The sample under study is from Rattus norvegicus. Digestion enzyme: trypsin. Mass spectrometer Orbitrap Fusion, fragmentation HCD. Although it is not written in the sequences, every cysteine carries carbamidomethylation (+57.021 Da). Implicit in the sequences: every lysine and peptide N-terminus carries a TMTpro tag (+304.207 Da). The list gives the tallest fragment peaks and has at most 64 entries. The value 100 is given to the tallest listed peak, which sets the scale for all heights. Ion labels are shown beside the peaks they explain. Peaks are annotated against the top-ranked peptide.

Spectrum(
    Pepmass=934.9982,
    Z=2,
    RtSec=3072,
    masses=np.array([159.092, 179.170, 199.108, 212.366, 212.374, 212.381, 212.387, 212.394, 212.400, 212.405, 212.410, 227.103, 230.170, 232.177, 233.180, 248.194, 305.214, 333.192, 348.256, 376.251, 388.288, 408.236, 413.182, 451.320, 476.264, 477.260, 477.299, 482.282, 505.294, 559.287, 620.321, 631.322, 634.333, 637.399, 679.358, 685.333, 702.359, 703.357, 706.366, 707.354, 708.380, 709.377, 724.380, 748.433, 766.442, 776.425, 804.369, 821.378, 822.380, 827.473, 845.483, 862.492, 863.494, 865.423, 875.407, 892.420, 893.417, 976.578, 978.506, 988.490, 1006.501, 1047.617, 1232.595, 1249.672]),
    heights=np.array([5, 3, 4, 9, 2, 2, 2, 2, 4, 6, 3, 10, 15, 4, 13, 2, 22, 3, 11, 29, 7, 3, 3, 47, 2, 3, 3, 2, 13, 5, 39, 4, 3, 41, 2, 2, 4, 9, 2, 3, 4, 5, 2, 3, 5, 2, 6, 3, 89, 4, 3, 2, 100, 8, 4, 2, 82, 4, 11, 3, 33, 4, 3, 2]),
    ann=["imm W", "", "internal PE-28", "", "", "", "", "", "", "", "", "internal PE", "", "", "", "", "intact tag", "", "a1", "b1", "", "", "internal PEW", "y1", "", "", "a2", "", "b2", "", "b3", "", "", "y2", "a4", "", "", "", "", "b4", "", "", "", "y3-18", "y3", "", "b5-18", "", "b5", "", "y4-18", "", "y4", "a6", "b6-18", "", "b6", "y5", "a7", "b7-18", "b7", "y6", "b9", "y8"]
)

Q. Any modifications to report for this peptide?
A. None to report.

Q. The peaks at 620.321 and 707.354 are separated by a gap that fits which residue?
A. The observed gap, 87.033, agrees with the residue mass of serine (S), 87.032.

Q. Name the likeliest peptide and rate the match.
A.
* AEDSDAIPEWK | high